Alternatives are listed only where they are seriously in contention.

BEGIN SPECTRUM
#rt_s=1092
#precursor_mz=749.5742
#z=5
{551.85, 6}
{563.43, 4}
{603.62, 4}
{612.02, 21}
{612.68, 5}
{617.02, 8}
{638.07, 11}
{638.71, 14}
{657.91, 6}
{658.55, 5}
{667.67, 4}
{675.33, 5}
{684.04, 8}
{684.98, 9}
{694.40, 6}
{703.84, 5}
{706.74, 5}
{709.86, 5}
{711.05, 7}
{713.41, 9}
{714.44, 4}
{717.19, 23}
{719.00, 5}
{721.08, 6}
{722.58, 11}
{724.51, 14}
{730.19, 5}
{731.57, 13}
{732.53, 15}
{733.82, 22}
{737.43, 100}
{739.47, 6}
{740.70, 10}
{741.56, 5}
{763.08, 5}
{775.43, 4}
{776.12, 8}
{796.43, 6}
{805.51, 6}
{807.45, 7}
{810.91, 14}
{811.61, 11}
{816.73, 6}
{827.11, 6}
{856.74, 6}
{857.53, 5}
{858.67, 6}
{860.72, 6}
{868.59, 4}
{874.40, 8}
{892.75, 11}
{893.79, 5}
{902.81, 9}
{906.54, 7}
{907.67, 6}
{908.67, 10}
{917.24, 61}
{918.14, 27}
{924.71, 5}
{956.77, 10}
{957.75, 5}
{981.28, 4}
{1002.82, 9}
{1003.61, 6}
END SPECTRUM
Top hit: HNM[+15.9949]KVLPGM[+15.9949]HHPIQMKPADSEKNNAVEDRKLF (0.75); else HNM[+15.9949]KVLPGMHHPIQM[+15.9949]KPADSEKNNAVEDRKLF (0.15)
Protein: CUGBP Elav-like family member 1 (CELF1, Q92879)
Explained peaks (first sequence): 917.24 -> y_16(2+) | 810.91 -> y_21(3+) | 892.75 -> b_15(2+) | 956.77 -> b_16(2+) | 1002.82 -> y_26(3+) | 906.54 -> y_7 | 807.45 -> y_6 | 739.47 -> b_6 | 563.43 -> y_4

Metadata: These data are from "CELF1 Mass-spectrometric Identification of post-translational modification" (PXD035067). Derived from Homo sapiens. Recorded for this sample: strain: MCF-10A; material: cells, GFP-CELF1 immunoprecipitate gel band; genotype: overexpression of GFP-tagged wild-type CELF1; extract: chymotrypsin digest. Protein cleavage by chymotrypsin. Setup: Orbitrap Fusion Lumos, CID. Fragment tolerance: 0.5 m/z.